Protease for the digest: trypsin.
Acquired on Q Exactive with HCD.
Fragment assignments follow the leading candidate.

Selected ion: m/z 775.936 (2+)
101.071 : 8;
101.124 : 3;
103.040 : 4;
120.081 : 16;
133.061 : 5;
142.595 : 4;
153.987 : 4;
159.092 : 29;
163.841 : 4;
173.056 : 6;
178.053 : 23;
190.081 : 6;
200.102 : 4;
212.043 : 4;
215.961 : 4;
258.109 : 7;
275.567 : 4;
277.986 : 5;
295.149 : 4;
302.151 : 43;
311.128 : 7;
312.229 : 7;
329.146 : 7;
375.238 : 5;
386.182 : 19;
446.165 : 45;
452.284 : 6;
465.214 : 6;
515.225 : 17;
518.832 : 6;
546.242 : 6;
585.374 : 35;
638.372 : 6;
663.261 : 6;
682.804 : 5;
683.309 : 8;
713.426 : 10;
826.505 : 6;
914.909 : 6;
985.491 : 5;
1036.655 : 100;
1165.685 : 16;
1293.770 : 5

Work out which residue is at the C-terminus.
Arginine, i.e. R.

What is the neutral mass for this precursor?
1549.857 Da, the result of (m/z minus 1.00728) times 2.

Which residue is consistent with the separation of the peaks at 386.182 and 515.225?
The gap equals 129.043 and corresponds to glutamate (E), which has a residue mass of 129.043.

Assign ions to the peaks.
y3 (375.238) | y5 (585.374) | y6 (713.426) | y7 (826.505) | y9 (1036.655) | y9²⁺ (518.832) | y10 (1165.685) | y11 (1293.770) | b3 (386.182) | b4 (515.225) | y11-H2O²⁺ (638.372) | internal AQ (200.102) | internal QE (258.109) | internal AQE (329.146) | internal PLLQ (452.284) | imm. Q (101.071) | imm. W (159.092)

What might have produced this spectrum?
WAQEPLLQPLSLR, probability 0.99

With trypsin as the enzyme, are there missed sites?
None were missed.

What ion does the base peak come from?
The peak at m/z 1036.655 is the ion y9, which here means the last 9 residues (PLLQPLSLR), charge 1+.

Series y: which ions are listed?
y3, y5, y6, y7, y9, y10 and y11.